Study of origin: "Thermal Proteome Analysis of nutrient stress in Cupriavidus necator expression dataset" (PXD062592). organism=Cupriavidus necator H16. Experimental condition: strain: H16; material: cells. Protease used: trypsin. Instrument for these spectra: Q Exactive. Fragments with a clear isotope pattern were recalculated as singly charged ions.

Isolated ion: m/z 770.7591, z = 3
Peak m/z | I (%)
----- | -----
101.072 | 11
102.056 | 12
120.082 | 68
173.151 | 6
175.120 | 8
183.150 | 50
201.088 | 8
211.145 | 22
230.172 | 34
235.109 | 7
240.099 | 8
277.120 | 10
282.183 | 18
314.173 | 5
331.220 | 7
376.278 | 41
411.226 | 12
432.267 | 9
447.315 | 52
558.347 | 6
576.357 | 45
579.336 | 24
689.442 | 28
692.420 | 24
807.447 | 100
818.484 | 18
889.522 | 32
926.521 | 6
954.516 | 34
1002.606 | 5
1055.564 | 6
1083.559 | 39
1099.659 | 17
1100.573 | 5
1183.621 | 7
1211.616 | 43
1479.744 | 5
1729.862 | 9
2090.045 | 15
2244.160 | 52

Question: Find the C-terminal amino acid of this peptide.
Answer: Lysine, written K.

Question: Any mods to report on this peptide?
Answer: Modified: yes (a TMT 6/10/11-plex tag on the N-terminus and a TMT 6/10/11-plex tag on K16).

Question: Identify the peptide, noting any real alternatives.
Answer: (tmt)-TTFLDFEQPIAELEAK(tmt) - very strong

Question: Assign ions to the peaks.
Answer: 807.45 -> b5; 120.08 -> imm. F; 447.32 -> y2; 183.15 -> internal PI-CO; 576.36 -> y3; 1211.62 -> b8; 376.28 -> y1; 1083.56 -> b7; 954.52 -> b6; 230.17 -> cleaved tag; 889.52 -> y6; 689.44 -> y4; 692.42 -> b4; 579.34 -> b3; 211.15 -> internal PI; 818.48 -> y5; 282.18 -> internal PIA; 1099.66 -> y8; 102.06 -> imm. E; 411.23 -> internal PIAE; 101.07 -> imm. Q; 277.12 -> internal FE; 432.27 -> b2; 201.09 -> internal AE; 331.22 -> b1; 1183.62 -> a8; 1055.56 -> a7; 558.35 -> y3-H2O; 926.52 -> a6; 314.17 -> internal IAE; 1002.61 -> y7

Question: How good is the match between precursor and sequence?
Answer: The theoretical value, m/z 770.7593, yields a relative error of -0.3 ppm.

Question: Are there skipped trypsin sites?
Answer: It has none.

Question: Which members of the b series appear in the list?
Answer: b1, b2, b3, b4, b5, b6, b7 and b8.